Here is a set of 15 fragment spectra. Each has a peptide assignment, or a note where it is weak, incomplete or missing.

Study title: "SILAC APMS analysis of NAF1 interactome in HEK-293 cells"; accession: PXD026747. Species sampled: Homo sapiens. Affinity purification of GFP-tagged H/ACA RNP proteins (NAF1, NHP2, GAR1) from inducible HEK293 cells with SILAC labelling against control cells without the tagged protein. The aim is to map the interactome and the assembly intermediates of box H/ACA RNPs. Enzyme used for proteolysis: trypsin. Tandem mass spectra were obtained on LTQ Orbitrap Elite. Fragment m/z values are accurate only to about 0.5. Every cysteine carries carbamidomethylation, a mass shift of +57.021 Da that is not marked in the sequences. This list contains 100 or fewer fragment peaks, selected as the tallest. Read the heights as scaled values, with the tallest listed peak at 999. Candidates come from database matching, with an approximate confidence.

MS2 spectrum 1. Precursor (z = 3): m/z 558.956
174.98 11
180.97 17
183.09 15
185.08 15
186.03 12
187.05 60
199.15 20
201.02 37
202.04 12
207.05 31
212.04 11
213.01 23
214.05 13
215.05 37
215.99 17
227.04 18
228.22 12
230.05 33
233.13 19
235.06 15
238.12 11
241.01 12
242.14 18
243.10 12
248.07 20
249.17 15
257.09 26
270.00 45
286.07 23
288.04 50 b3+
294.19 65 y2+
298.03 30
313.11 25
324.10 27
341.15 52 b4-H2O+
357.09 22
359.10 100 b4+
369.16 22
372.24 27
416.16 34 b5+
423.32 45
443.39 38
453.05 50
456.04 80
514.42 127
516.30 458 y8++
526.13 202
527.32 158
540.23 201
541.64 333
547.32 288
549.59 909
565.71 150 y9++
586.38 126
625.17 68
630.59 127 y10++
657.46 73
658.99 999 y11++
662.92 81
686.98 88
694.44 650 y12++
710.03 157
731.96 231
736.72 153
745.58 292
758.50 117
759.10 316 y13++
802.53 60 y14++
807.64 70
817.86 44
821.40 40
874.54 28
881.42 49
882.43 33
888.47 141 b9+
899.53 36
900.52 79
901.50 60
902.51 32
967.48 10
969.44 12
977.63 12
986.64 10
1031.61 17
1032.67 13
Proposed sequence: ASEAGEVPFNHEILR(+6)
Probability correct: 0.99
Chemical formula: C67[13C]6H113N21O24 | Share of listed intensity explained: 38% | Bonds covered: 9 of 14 | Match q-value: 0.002

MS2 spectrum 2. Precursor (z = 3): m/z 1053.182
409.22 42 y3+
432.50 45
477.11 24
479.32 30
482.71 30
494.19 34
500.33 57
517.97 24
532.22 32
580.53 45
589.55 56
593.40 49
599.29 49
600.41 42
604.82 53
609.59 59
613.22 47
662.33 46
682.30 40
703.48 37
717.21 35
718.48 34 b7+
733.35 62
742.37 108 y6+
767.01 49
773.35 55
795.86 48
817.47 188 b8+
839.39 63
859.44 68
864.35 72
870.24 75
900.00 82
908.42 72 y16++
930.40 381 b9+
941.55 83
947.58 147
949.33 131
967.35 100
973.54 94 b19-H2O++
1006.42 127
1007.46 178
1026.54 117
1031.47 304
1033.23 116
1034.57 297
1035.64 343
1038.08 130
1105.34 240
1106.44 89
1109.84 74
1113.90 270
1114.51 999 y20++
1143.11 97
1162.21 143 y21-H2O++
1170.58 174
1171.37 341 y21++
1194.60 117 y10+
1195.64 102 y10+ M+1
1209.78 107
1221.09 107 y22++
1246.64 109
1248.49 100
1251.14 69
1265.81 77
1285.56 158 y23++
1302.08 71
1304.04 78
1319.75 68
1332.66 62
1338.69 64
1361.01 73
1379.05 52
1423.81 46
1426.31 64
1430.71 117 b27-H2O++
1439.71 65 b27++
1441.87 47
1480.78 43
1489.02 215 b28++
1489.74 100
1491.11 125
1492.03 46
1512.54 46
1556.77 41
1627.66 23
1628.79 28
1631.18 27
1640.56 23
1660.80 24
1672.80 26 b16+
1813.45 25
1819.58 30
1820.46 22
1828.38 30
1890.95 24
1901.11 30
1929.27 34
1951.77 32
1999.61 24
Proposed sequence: AFADALEVIPMALSENSGM(ox)NPIQTMTEVR(+6)
Probability correct: 0.75
Could also be: AFADALEVIPM(ox)ALSENSGMNPIQTMTEVR(+6) - 0.15

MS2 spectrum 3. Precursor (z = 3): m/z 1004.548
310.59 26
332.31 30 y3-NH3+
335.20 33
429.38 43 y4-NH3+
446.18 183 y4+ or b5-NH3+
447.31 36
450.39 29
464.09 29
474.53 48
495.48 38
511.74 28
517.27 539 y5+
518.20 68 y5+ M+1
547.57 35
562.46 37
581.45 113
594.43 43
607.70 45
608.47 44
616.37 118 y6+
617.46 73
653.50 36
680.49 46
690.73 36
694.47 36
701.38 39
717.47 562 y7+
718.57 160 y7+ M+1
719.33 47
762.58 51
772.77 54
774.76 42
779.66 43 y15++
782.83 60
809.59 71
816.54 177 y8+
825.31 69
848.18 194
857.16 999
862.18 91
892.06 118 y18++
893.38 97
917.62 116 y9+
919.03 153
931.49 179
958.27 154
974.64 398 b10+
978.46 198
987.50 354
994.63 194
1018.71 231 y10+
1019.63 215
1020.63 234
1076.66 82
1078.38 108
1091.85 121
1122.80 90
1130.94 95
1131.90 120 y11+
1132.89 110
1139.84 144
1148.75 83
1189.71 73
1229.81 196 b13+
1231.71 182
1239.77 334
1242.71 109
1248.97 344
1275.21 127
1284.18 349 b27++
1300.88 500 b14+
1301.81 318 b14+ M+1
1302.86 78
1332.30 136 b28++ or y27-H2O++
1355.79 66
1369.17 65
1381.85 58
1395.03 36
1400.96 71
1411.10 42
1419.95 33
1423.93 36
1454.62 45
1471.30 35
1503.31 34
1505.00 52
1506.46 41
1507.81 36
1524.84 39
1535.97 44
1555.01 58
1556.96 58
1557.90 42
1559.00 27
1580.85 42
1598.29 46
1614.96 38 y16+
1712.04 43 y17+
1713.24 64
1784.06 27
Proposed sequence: GSEGK(+4)PSLTLPASAPGPEEALTTVTVAPAPR(+6)
Probability correct: 0.99
Chemical formula: C125[13C]6H213[2H]4N35O45 | Share of listed intensity explained: 37% | Bonds covered: 13 of 30 | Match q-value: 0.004

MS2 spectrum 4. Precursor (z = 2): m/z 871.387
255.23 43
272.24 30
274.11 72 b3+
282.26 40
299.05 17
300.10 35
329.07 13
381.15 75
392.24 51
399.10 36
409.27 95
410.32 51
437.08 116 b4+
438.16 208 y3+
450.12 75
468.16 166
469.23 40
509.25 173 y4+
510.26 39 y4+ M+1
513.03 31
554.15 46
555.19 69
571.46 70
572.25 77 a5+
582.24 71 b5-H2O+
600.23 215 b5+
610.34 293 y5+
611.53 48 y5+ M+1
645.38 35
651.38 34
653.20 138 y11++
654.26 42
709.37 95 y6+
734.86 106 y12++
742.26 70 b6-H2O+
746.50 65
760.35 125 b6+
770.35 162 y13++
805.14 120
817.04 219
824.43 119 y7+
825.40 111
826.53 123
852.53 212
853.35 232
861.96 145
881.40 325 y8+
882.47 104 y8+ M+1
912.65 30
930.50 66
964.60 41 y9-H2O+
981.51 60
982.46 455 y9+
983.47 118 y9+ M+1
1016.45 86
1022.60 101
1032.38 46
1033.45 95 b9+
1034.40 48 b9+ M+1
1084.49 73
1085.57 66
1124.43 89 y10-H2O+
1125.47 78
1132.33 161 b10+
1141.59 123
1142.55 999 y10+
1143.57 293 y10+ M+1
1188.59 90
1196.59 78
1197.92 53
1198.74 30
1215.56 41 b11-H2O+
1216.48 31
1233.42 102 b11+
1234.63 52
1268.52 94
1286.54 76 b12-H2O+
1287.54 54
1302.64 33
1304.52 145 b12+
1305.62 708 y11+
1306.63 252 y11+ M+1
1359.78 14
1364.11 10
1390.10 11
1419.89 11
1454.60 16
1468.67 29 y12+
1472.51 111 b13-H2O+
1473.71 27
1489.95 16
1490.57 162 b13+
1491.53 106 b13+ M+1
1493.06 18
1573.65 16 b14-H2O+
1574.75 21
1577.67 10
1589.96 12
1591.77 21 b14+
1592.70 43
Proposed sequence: SDAYYCTGDVTAWTK(+4)
Probability correct: 0.99
Chemical formula: C76H104[2H]4N18O27S | Share of listed intensity explained: 64% | Bonds covered: 13 of 14 | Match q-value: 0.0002

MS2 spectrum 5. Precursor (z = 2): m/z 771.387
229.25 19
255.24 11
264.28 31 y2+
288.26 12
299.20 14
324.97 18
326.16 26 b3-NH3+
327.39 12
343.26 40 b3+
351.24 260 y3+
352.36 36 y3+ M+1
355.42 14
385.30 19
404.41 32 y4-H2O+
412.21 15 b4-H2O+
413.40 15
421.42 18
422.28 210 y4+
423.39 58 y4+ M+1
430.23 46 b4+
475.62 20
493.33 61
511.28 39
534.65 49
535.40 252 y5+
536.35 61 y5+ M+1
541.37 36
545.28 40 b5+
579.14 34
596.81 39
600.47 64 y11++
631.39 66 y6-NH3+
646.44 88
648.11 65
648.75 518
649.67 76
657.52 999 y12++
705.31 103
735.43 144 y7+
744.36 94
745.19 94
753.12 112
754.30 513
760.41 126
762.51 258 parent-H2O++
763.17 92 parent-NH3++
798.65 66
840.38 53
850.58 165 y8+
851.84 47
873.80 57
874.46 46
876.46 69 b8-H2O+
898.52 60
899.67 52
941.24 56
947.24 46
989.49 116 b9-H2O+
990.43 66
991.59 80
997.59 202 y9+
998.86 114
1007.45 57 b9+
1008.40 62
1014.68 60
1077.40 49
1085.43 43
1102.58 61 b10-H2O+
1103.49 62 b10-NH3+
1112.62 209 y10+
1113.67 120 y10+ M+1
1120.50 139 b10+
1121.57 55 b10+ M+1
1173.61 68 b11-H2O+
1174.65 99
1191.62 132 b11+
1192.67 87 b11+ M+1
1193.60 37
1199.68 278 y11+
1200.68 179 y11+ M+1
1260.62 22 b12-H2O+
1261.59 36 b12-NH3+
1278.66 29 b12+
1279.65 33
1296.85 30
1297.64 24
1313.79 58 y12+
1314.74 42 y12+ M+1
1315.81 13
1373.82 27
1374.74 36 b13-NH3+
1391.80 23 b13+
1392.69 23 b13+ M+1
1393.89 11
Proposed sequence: DLNSDM(ox)DSILASLK(+4)
Probability correct: 0.99
Chemical formula: C63H104[2H]4N16O26S | Share of listed intensity explained: 59% | Bonds covered: 11 of 13 | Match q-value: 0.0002

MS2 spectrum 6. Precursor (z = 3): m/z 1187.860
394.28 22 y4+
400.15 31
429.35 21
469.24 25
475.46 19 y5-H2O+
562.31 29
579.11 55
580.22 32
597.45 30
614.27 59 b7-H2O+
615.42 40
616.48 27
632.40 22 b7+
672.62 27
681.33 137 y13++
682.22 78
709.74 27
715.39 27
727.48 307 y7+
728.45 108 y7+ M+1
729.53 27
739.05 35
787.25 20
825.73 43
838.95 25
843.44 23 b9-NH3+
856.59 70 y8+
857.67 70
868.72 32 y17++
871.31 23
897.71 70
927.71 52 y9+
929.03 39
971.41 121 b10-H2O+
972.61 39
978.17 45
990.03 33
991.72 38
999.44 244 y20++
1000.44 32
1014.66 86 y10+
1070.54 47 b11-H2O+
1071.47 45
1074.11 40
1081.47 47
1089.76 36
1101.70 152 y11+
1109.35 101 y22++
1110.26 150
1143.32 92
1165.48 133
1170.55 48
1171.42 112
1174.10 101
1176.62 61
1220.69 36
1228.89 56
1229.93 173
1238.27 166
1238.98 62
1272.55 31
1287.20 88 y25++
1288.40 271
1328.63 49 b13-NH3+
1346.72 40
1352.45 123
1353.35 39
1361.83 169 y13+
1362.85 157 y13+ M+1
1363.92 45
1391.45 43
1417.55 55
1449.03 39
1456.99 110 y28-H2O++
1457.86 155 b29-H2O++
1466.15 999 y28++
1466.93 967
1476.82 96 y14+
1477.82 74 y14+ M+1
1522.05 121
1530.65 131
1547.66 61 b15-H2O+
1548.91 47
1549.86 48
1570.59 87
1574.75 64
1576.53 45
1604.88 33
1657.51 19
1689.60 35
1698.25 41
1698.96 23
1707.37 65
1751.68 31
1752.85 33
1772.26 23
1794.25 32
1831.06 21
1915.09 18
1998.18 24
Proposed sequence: QGSGSSQPMEVQEGYGFGSGDDPYSSAEPHVSGVK(+4)
Probability correct: 0.90
Chemical formula: C150H217[2H]4N41O58S | Share of listed intensity explained: 42% | Bonds covered: 13 of 34 | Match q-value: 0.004

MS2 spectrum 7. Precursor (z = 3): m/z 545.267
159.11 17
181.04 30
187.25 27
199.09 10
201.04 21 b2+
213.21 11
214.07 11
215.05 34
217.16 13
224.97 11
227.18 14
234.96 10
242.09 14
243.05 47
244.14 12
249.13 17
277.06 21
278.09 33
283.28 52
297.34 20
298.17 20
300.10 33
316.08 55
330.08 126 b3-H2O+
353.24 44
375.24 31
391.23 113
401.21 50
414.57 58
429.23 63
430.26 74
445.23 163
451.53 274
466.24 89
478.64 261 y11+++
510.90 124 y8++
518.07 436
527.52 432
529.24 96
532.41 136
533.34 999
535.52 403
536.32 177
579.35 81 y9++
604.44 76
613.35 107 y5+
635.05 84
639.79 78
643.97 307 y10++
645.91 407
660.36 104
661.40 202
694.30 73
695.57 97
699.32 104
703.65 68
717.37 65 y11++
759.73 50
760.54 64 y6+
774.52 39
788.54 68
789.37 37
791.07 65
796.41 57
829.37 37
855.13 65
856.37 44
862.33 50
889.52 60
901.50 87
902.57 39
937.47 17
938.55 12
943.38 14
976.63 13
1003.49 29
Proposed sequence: EAM(ox)EHPYFYTVVK(+4)
Probability correct: 0.30

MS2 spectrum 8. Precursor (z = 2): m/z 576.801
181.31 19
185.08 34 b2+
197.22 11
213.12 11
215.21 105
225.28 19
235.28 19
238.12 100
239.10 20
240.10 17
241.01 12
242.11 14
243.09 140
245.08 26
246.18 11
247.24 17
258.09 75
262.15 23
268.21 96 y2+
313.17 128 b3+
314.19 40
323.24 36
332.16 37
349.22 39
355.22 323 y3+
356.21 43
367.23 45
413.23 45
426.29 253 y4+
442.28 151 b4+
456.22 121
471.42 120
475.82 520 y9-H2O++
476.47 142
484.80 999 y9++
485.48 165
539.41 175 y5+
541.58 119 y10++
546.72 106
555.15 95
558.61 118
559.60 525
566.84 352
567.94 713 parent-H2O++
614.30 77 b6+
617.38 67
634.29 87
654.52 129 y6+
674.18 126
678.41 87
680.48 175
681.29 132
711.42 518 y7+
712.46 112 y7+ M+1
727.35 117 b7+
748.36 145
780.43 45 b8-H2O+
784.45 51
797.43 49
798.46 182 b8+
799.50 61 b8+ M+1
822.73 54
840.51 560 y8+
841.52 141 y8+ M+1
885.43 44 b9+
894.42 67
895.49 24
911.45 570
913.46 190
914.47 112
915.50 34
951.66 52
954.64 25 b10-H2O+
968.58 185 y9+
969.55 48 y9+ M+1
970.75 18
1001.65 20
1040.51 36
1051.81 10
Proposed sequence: ALQEGDLASSR(+6)
Probability correct: 0.99
Chemical formula: C40[13C]6H79N15O19 | Share of listed intensity explained: 55% | Bonds covered: 9 of 10 | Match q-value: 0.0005

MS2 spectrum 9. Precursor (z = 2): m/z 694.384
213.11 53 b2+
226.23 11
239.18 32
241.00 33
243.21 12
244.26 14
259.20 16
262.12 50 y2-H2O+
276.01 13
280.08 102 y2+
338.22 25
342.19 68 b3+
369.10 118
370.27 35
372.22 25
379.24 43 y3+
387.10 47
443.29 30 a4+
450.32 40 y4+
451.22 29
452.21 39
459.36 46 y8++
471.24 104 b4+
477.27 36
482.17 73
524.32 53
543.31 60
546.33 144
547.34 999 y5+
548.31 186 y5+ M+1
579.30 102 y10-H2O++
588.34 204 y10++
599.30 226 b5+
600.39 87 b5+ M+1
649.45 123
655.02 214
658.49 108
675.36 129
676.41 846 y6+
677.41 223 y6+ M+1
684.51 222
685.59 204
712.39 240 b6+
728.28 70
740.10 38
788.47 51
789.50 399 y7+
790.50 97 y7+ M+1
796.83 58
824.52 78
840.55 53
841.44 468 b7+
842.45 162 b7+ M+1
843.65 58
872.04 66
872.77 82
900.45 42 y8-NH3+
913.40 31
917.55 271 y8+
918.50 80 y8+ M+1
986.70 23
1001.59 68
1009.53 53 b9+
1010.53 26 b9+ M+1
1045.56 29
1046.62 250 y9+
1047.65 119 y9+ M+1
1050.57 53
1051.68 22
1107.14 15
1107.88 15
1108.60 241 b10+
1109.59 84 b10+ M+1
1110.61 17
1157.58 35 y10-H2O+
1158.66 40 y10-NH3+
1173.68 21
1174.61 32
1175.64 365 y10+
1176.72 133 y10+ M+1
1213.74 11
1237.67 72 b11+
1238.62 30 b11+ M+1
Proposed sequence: VIEEQLEPAVEK(+4)
Probability correct: 0.99
Chemical formula: C61H98[2H]4N14O22 | Share of listed intensity explained: 71% | Bonds covered: 10 of 11 | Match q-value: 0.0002

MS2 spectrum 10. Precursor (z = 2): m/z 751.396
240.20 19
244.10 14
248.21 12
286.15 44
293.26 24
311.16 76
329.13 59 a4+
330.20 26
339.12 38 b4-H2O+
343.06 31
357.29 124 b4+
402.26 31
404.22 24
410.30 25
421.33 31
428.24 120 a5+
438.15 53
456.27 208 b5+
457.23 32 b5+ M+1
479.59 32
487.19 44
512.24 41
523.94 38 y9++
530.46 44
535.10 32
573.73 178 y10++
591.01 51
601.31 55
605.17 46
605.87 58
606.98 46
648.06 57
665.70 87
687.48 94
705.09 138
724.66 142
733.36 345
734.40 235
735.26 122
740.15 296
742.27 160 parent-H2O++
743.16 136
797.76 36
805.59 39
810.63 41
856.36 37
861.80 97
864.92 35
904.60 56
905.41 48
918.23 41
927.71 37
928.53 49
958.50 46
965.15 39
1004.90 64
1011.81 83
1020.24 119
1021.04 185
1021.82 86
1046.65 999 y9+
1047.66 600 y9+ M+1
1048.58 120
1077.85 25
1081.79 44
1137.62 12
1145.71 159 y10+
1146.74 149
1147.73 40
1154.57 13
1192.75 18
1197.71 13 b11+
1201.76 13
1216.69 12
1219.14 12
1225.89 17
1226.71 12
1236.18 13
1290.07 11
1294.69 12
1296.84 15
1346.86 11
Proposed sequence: ADGIVPETWIDGPK(+4)
Probability correct: 0.40

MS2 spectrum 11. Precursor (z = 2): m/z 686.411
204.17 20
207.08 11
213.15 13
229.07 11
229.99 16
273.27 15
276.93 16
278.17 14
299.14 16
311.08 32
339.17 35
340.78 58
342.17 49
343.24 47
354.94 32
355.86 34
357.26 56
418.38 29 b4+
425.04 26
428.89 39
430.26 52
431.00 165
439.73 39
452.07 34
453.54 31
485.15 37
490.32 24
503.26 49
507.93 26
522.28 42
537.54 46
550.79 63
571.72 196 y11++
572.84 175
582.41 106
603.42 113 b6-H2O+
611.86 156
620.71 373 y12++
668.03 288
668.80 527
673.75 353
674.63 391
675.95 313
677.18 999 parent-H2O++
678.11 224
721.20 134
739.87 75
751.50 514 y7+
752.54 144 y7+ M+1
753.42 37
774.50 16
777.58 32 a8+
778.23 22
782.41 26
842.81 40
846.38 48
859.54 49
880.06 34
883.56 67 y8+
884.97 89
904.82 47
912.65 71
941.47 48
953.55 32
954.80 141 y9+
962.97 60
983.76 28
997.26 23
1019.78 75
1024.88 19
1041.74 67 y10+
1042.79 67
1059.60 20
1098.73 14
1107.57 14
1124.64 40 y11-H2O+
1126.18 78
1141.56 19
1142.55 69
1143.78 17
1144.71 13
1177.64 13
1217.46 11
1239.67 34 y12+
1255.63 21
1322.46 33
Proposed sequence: K(+4)PTSAK(+4)PSSTTPR(+6)
Probability correct: 0.99
Chemical formula: C51[13C]6H92[2H]8N18O20 | Share of listed intensity explained: 35% | Bonds covered: 6 of 12 | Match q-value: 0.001

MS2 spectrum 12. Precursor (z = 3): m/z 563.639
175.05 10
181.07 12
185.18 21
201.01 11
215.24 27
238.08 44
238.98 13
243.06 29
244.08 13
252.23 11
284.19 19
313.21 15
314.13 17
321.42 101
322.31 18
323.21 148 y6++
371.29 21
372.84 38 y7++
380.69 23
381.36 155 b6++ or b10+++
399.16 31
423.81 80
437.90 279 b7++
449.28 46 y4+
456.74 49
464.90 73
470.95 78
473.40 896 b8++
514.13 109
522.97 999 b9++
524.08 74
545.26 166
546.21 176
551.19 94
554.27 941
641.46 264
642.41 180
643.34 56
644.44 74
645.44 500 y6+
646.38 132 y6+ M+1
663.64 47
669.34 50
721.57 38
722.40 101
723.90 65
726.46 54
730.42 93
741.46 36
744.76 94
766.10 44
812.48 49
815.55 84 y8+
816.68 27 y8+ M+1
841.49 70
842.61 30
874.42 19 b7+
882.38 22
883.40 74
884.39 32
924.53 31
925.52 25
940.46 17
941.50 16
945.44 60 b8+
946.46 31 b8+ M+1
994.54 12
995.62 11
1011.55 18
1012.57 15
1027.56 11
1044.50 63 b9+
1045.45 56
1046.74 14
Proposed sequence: NHDHQEIAVPVANLK(+4)
Probability correct: 0.90
Chemical formula: C73H113[2H]4N23O23 | Share of listed intensity explained: 47% | Bonds covered: 4 of 14 | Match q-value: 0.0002

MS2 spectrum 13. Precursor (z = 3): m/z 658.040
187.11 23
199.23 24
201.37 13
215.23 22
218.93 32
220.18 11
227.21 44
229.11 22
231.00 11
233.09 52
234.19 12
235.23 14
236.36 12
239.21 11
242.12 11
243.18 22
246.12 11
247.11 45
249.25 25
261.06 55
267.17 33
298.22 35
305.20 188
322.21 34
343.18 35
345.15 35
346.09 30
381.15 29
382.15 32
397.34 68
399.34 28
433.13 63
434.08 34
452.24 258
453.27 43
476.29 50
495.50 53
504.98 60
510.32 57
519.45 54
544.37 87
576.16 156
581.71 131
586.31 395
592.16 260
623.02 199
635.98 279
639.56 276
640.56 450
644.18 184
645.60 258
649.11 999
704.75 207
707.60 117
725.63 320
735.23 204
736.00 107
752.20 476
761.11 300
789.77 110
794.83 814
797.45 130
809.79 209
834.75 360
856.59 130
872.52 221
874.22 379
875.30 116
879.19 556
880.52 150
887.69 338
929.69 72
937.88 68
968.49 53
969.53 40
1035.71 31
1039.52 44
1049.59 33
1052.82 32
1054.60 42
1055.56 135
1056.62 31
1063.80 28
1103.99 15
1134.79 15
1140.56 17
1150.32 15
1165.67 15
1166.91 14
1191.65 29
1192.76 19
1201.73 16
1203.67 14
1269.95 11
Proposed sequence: not identified

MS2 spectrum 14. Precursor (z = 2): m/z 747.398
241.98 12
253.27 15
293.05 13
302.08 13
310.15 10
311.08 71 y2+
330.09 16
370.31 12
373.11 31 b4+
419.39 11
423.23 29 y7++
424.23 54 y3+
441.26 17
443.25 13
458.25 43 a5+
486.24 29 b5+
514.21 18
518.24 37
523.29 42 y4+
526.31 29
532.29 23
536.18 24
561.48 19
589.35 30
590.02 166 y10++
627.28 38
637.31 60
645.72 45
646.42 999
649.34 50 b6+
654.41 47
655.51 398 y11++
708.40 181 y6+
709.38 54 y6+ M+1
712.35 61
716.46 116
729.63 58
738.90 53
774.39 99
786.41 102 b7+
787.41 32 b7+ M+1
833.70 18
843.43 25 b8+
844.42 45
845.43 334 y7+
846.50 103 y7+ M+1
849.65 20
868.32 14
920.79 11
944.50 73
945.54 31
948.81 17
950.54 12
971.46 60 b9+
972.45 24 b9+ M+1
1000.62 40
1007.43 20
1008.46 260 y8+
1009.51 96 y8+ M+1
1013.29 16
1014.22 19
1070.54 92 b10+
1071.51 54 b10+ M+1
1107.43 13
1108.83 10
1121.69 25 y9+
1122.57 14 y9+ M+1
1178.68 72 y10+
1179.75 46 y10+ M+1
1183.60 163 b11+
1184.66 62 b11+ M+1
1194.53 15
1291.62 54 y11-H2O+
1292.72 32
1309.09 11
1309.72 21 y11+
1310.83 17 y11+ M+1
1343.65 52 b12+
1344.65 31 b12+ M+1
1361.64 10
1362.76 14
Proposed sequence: ALMGLYHGQVLCK(+4)
Probability correct: 0.99
Chemical formula: C66H104[2H]4N18O17S2 | Share of listed intensity explained: 55% | Bonds covered: 11 of 12 | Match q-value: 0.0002

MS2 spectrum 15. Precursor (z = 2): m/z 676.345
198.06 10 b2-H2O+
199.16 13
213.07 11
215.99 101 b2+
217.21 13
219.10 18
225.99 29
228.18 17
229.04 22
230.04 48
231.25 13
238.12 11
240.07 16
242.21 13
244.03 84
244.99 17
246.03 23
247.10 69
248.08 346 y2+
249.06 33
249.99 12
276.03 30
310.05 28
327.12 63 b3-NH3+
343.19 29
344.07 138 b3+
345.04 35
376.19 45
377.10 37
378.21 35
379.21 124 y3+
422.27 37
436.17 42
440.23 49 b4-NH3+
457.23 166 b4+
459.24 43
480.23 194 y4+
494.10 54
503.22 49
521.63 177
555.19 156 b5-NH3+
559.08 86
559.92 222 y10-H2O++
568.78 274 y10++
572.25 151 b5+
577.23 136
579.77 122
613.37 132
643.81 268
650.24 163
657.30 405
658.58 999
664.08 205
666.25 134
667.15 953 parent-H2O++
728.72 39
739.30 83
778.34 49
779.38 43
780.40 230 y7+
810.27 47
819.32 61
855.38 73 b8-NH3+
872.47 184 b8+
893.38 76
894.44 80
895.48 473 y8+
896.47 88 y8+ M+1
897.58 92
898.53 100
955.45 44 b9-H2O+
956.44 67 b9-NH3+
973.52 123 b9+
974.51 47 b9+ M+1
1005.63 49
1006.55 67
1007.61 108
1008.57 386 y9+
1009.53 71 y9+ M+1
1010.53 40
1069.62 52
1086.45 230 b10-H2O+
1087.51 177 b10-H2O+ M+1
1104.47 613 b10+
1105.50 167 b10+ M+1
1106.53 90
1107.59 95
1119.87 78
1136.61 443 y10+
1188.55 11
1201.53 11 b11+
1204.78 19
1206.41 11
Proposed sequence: SQQLDSNVTMPK(+4)
Probability correct: 0.99
Chemical formula: C55H90[2H]4N16O21S | Share of listed intensity explained: 56% | Bonds covered: 8 of 11 | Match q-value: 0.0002